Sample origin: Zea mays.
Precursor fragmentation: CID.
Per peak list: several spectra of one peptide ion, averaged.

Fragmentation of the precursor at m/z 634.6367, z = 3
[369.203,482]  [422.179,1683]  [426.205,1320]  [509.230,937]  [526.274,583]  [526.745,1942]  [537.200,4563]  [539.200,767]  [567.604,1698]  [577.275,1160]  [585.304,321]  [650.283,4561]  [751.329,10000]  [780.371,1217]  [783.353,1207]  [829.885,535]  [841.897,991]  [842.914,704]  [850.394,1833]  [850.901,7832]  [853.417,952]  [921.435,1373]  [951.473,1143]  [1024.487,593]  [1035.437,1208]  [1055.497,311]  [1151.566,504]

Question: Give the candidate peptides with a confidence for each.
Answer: SNPC(cam)RPAPTAVTIDSC(cam)R, probability 99%

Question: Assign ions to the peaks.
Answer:
mz,ion
422.179,y3
537.200,y4
650.283,y5
751.329,y6
850.394,y7
921.435,y8
850.901,y15 2+
567.604,y15 3+
783.353,b7
526.745,b10 2+
1151.566,b11
841.897,y15-H2O 2+
1035.437,b10-NH3
369.203,int PTAV